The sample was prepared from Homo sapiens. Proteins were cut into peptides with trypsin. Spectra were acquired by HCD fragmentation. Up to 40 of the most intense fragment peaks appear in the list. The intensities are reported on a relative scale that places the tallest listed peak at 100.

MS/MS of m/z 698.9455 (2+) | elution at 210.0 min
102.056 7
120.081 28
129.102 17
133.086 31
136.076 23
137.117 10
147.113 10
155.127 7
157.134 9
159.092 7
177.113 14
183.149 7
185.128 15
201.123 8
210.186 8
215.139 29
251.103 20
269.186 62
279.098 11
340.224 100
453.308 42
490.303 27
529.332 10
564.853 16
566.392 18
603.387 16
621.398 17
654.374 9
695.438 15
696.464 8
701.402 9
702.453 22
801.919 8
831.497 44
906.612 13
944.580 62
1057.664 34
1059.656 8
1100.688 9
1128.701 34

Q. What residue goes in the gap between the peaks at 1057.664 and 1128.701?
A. The residue matching the gap of 71.037 is alanine (A), residue mass 71.037.

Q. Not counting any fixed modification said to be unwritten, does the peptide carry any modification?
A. Reportable modification: yes; acetylation on the N-terminus.

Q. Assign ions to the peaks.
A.
147.113	y1+
490.303	y4+
603.387	y5+
702.453	y6+
831.497	y7+
944.580	y8+
1057.664	y9+
529.332	y9++
1128.701	y10+
564.853	y10++
621.398	y11++
269.186	b2+
340.224	b3+
453.308	b4+
566.392	b5+
695.438	b6+
129.102	y1-H2O+
157.134	int(IA-CO)
185.128	int(IA)
201.123	int(LS)
102.056	Imm-E

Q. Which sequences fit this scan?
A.
1) (+42.01)-LIALLEVLSQKK - 99%

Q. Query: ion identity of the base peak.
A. You are looking at b3+ at m/z 340.224, which corresponds to the first 3 residues (LIA), charge 1+.